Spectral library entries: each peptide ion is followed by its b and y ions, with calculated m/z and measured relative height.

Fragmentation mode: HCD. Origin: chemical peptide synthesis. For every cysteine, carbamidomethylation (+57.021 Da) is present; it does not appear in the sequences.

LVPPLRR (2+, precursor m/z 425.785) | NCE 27
175.1190=4[y1]  213.1598=4[b2]  271.1821=3[y4++]  319.7085=100[y5++]
369.2427=3[y6++]  541.3569=6[y4]  638.4097=15[y5]

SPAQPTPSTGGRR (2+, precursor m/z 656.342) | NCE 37
175.1190=33[y1]  185.0921=41[b2]  256.1292=59[b3]  365.7014=11[y7++]
384.1878=52[b4]  464.7516=44[y9++]  528.7809=15[y10++]  564.2994=15[y11++]
612.8258=26[y12++]  730.3954=26[y7]  928.4959=100[y9]  1056.5544=4[y10]
1137.5647=11[b12]

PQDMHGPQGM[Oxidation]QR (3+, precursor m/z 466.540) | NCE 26
175.1190=5[y1]  226.1186=26[b2]  303.1775=4[y2]  305.1261=29[b5++]
333.6368=21[b6++]  341.1456=23[b3]  366.6765=43[y6++]  382.1632=3[b7++]
395.1872=66[y7++]  446.1925=10[b8++]  450.2129=3[y3]  463.7167=24[y8++]
472.1860=13[b4]  507.2344=35[y4]  529.2369=30[y9++]  548.2209=1[b10++]
586.7504=96[y10++]  609.2449=38[b5]  635.2930=16[y5]  650.7797=100[y11++]
666.2664=19[b6]  732.3458=23[y6]  789.3672=34[y7]

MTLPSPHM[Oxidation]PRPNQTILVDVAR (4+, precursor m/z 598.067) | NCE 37
175.1190=53[y1]  233.0954=31[b2]  246.1561=9[y2]  345.2245=60[y3]
460.2514=45[y4]  559.3198=49[y5]  588.3176=18[y15+++]  620.6685=48[y16+++]
672.4039=62[y6]  682.0301=11[y18+++]  691.3992=8[y12++]  739.9255=100[y13++]
752.3634=10[b13++]  785.4880=17[y7]  813.4432=36[y14++]  881.9727=12[y15++]
930.4991=22[y16++]  974.0151=15[y17++]  1022.5414=12[y18++]  1023.0190=17[b18++]
1225.6899=10[y11]

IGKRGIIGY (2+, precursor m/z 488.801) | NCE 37
171.1128=10[b2]  182.0812=80[y1]  239.1026=55[y2]  299.2078=73[b3]
313.2108=7[b6++]  352.1867=4[y3]  369.7529=6[b7++]  432.2585=6[y8++]
455.3089=8[b4]  512.3303=35[b5]  625.4144=100[b6]  678.3933=8[y6]
738.4985=29[b7]  795.5200=29[b8]  806.4883=14[y7]  863.5098=82[y8]

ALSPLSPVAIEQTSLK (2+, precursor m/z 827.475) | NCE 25
185.1284=6[b2]  272.1605=7[b3]  347.2289=1[y3]  369.2133=3[b4]
448.2766=1[y4]  482.2973=5[b5]  543.3137=5[y10++]  569.3293=14[b6]
576.3351=2[y5]  586.8297=7[y11++]  691.8981=100[y13++]  705.3777=7[y6]
735.4141=51[y14++]  765.4505=2[b8]  818.4618=14[y7]  836.4876=1[b9]
889.4989=7[y8]  949.5717=2[b10]  988.5673=2[y9]  1085.6201=59[y10]
1172.6521=24[y11]  1285.7362=4[y12]  1382.7889=10[y13]  1469.8210=3[y14]

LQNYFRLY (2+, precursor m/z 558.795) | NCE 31
182.0812=8[y1]  242.1499=39[b2]  295.1652=3[y2]  356.1928=7[b3]
381.2027=1[y5++]  411.7165=3[b6++]  451.2664=10[y3]  502.2534=2[y7++]
519.2562=1[b4]  598.3348=21[y4]  761.3981=20[y5]  822.4257=3[b6]
875.4410=100[y6]  935.5098=1[b7]  1003.4996=8[y7]

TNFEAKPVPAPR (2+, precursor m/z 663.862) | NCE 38
175.1190=4[y1]  216.0979=38[b2]  272.1717=5[y2]  343.2088=1[y3]
363.1663=12[b3]  382.7425=1[y7++]  440.2616=21[y4]  492.2089=5[b4]
539.3300=4[y5]  556.3166=3[y10++]  563.2460=1[b5]  636.3828=100[y6]
764.4777=16[y7]  835.5148=22[y8]  964.5574=13[y9]  1111.6259=9[y10]

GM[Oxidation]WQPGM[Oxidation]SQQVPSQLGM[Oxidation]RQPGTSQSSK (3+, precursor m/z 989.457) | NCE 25
205.0641=14[b2]  391.1435=14[b3]  519.2020=17[b4]  791.3893=3[y8]
852.9203=34[y16++]  902.4545=3[y17++]  1074.0292=7[y20++]  1176.0575=3[y22++]
1216.0513=7[b22++]  1224.5840=100[y23++]  1262.5293=3[b11]

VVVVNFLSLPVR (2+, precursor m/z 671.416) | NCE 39
175.1190=15[y1]  199.1441=100[b2]  298.2125=30[b3]  371.2401=22[y3]
397.2809=2[b4]  484.3242=10[y4]  571.3562=32[y5]  684.4403=29[y6]
831.5087=24[y7]  945.5516=52[y8]  1044.6200=37[y9]  1143.6885=28[y10]
1242.7568=2[y11]

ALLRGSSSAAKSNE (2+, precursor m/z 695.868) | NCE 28
148.0604=2[y1]  185.1284=4[b2]  262.1034=12[y2]  349.1354=22[y3]
422.2378=4[b9++]  454.3136=7[b4]  457.7563=3[b10++]  477.2303=34[y4]
511.3351=2[b5]  521.8038=17[b11++]  548.2675=14[y5]  565.3198=69[b12++]
598.3671=4[b6]  603.8073=5[y12++]  619.3046=4[y6]  622.3413=57[b13++]
660.3493=2[y13++]  685.3992=6[b7]  706.3366=4[y7]  772.4312=11[b8]
793.3687=3[y8]  843.4683=36[b9]  914.5054=100[b10]  937.4221=3[y10]
1042.6003=38[b11]  1093.5232=2[y11]  1129.6324=6[b12]  1206.6073=1[y12]

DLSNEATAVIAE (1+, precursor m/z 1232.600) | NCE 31
148.0604=3[y1]  219.0975=5[y2]  229.1183=15[b2]  316.1503=8[b3]
332.1816=8[y3]  430.1932=11[b4]  559.2358=75[b5]  630.2729=59[b6]
731.3206=40[b7]  802.3577=100[b8]  901.4261=75[b9]  1014.5102=7[b10]

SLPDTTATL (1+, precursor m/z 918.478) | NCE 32
201.1234=9[b2]  233.1496=19[y2]  304.1867=5[y3]  413.2031=3[b4]
506.2820=5[y5]  514.2507=9[b5]  615.2985=6[b6]  686.3356=7[b7]
718.3618=100[y7]  787.3832=5[b8]  831.4458=2[y8]